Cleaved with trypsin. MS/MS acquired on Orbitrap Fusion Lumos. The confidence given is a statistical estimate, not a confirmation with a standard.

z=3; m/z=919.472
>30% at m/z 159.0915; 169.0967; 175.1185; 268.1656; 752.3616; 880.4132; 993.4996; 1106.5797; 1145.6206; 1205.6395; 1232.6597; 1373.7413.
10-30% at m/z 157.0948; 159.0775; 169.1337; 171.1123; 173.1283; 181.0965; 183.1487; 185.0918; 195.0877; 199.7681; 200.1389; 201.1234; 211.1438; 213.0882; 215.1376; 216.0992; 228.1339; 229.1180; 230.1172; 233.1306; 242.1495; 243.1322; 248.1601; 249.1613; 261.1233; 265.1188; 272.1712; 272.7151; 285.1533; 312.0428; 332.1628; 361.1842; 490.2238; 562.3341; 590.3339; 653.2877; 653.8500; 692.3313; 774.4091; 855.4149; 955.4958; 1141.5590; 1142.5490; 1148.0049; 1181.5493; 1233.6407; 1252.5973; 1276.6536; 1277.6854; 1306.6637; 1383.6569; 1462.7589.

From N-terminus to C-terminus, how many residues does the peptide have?
Number of residues: 24.

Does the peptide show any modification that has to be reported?
No reportable modification.

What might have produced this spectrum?
KSQVFTTYADNQPAVLIQVYEGER
Match probability: 0.99
Alternative assignments: none

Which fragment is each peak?
1373.74 (y12) | 880.41 (y7) | 1106.58 (y9) | 993.50 (y8) | 175.12 (y1) | 1205.64 (y10) | 268.17 (internal-PAV) | 752.36 (y6) | 1141.56 (b10) | 653.29 (y5) | 955.50 (b8) | 1383.66 (b12) | 361.18 (y3) | 692.33 (b12(2+)) | 490.22 (y4) | 590.33 (b5) | 774.41 (b7-H2O) | 562.33 (a5) | 181.10 (y3(2+))

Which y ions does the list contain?
y1, y3, y4, y5, y6, y7, y8, y9, y10 and y12.